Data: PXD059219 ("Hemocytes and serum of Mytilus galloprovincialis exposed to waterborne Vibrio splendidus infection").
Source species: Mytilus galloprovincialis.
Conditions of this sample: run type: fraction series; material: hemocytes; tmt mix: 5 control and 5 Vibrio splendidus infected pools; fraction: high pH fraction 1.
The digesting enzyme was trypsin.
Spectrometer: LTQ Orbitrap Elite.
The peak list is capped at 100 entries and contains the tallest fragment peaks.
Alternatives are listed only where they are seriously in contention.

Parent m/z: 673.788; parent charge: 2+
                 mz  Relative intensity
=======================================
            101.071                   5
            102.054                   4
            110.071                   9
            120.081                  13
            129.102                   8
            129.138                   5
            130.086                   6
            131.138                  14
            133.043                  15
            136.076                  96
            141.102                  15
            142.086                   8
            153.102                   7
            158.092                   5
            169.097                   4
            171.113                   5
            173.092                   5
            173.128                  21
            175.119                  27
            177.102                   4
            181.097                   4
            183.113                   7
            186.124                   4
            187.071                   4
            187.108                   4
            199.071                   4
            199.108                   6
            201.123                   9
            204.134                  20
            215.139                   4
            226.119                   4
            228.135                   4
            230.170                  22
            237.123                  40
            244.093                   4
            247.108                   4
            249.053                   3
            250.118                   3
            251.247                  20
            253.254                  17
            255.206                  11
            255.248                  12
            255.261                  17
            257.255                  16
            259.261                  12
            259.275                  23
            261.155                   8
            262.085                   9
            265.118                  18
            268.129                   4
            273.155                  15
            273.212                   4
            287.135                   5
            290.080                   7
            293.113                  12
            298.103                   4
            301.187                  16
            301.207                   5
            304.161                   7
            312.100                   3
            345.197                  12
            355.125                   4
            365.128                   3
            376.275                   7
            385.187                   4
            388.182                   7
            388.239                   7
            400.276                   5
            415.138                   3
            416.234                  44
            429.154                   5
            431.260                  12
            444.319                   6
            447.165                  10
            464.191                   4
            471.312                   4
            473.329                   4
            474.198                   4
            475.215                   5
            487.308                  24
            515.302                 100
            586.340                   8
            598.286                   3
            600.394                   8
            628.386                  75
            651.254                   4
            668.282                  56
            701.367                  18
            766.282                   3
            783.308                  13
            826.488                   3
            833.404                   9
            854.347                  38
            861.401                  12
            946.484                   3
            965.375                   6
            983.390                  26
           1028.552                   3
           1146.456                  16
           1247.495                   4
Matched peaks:
imm(Y) 136.076
y5 668.282
y7 854.347
y1 175.119
y8 983.390
a2 173.128
y9 1146.456
imm(C(cam)) 133.043
y6 783.308
imm(F) 120.081
y3-17 447.165
b2 201.123
b2-18 183.113
y2 304.161
y8-18 965.375
b4-18 475.215
y1-17 158.092
y2-17 287.135
imm(E) 102.054
int ADG 244.093
y3 464.191
y10 1247.495
y5-17 651.254
int GFC[Carbamidomethyl] 365.128
y6-17 766.282
Potential peptides: {"VTYEADGFC[Carbamidomethyl]ER": "secure, 99%"}
Calculated mass: 1345.5609 Da; Matched intensity: 32%; Cleavages seen: 9 of 10; Source protein: Myosin I (MGAL_10B069192, A0A8B6C3L8); Position in protein: 522-532; Taxon: Mytilus galloprovincialis; Precursor neutral mass: 1345.561 Da; Residues whose order the peaks leave open: G7-F8